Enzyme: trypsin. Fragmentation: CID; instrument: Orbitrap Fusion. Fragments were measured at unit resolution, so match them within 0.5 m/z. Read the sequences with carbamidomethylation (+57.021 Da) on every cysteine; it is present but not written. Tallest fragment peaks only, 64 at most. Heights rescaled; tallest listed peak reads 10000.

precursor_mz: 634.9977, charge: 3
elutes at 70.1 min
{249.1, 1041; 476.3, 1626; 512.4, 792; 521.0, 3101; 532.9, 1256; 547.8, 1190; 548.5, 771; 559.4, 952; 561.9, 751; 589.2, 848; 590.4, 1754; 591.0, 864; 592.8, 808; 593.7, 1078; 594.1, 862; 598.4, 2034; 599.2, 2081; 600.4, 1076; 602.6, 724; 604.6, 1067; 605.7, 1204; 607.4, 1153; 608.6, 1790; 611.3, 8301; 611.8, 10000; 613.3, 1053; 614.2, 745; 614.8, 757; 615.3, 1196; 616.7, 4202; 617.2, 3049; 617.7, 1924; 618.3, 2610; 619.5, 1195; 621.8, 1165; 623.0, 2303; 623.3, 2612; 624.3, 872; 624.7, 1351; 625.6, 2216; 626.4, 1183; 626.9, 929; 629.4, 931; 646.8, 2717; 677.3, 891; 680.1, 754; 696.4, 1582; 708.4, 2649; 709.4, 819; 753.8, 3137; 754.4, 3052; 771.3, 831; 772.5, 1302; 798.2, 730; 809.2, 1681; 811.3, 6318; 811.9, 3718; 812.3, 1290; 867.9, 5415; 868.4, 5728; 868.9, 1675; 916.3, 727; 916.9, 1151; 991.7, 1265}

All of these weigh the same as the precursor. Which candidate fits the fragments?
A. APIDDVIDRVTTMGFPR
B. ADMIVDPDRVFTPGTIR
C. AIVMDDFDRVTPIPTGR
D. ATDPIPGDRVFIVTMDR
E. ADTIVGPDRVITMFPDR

APIDDVIDRVTTMGFPR, choice A.

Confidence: high, 99%
Matched peaks: y4 at 476.3; b5 at 512.4; y9++ at 532.9; b10++ at 547.8; b11++ at 598.4; y5 at 607.4; b6 at 611.3; y16+++ at 611.8; parent-H2O+++ at 629.4; y11++ at 646.8; y12++ or a7 at 696.4; y6 at 708.4; y6 isotope at 709.4; y13++ at 753.8; y7 at 809.2; y14++ at 811.3; y15++ at 868.4; y16++ at 916.9